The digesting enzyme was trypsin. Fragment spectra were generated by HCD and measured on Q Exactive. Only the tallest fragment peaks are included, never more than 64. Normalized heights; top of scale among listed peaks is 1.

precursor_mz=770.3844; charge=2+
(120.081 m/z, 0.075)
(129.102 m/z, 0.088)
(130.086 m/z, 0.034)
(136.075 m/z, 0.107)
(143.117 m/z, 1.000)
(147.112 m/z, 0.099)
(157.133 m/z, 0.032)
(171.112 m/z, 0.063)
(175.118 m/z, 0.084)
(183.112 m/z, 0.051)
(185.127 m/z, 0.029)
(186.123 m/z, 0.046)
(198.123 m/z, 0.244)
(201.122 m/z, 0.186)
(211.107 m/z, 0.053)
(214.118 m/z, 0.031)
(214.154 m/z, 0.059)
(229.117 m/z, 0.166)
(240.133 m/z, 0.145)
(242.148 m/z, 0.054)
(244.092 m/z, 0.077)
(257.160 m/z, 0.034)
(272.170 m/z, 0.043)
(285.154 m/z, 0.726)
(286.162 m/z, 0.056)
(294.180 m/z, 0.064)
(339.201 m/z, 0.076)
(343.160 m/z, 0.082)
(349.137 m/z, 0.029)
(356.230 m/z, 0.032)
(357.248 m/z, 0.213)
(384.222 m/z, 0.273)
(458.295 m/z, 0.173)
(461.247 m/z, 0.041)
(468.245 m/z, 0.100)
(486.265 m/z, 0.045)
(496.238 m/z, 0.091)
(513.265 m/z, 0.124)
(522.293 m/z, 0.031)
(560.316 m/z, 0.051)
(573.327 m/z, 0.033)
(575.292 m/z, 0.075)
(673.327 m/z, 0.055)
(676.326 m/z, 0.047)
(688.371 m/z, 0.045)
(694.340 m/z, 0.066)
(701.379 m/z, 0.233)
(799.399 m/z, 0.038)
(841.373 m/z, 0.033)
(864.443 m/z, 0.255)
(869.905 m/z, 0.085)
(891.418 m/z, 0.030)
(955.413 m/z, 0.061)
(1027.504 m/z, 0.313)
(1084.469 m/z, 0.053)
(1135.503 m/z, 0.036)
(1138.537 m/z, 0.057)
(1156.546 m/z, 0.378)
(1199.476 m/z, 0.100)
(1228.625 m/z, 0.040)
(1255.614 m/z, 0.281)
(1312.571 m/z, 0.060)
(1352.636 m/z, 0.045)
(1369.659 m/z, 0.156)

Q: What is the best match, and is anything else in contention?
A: [+57.0215]-INVEYYGADTPLK
Conf.: 0.85

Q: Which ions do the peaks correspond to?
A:
129.102 y1-H2O
130.086 y1-NH3
136.075 imm(Y)
143.117 a1
147.112 y1
171.112 b1
186.123 int(NV-CO)
201.122 int(VE-CO)
211.107 int(VE-H2O)
214.118 int(NV)
229.117 int(VE)
244.092 int(GAD)
257.160 a2
285.154 b2
343.160 int(NVE)
356.230 a3
357.248 y3
384.222 b3
458.295 y4
496.238 b4-NH3
513.265 b4
573.327 y5
676.326 b5
701.379 y7
864.443 y8
1027.504 y9
1138.537 y10-H2O
1156.546 y10
1255.614 y11
1352.636 y12-NH3
1369.659 y12

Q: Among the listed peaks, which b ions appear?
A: b1, b2, b3, b4 and b5.